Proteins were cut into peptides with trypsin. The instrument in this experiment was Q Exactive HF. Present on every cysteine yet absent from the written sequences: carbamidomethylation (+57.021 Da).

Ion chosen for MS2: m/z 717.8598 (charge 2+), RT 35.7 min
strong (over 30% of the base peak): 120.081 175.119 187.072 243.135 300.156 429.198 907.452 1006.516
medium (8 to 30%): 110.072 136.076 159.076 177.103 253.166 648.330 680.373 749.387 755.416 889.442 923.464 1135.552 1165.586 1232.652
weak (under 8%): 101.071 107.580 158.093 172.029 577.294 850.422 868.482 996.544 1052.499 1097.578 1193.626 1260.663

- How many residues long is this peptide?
  The peptide is 14 residues long.

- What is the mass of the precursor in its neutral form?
  Evaluating 2 × (m/z − 1.00728) gives 1433.705 Da.

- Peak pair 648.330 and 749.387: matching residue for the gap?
  The gap amounts to 101.057; the matching residue is threonine (T) at residue mass 101.048.

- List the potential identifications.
  DALEVGTTATTAER - 99%

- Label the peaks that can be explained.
  y(1) 175.119; y(5) 577.294; y(6) 648.330; y(7) 749.387; y(8) 850.422; y(9) 907.452; y(10) 1006.516; y(11) 1135.552; b(2) 187.072; b(3) 300.156; b(4) 429.198; y(1)-NH3 158.093; y(9)-H2O 889.442; a(2) 159.076; internal LE 243.135

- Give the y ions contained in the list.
  y1, y5, y6, y7, y8, y9, y10 and y11.

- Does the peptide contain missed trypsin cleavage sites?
  None were missed.

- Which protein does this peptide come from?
  Peptide ABC transporter permease (MLI01_15150, A0A4Y4B875, Microbacterium maritypicum), residues 17 to 30.

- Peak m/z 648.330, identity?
  m/z 648.330 is labelled y(6), which refers to the last 6 residues (ATTAER), charge 1+.